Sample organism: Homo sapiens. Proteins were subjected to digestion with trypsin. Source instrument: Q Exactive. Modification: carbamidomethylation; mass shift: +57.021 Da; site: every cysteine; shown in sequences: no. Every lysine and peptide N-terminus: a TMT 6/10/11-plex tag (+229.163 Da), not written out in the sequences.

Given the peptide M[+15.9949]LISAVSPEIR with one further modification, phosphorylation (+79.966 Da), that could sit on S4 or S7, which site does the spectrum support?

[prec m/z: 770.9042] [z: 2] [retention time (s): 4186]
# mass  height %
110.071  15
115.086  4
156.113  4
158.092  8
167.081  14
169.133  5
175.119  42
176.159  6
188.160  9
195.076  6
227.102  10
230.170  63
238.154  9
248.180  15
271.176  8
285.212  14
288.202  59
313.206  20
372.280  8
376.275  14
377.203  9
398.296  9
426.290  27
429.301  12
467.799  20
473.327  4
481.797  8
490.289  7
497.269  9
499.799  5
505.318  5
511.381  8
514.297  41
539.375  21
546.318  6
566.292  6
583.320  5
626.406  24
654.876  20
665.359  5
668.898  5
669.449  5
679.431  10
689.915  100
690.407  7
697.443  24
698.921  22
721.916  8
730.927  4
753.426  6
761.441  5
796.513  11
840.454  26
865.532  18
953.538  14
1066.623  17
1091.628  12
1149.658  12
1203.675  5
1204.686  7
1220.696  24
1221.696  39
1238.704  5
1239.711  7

It is on S7, making the peptide M[+15.9949]LISAVS[+79.9663]PEIR. Putting the modification on S7 matches b4 at 690.407 and b5 at 761.441; putting it on S4 does not.

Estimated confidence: high
Peak labels:
m/z 175.119: y1 +R
m/z 288.202: y2 +I
m/z 514.297: y4 +PE
m/z 377.203: b1 +M[+15.9949]
m/z 490.289: b2 +L
m/z 690.407: b4 +IS
m/z 761.441: b5 +A
m/z 158.092: y1-17
m/z 271.176: y2-17
m/z 497.269: y4-17
m/z 583.320: y5-98
m/z 753.426: y7-98
m/z 840.454: y8-98
m/z 953.538: y9-98
m/z 1066.623: y10-98
m/z 426.290: b2-64
m/z 539.375: b3-64
m/z 626.406: b4-64
m/z 697.443: b5-64
m/z 796.513: b6-64
m/z 721.916: parent-98^2
m/z 230.170: tag ion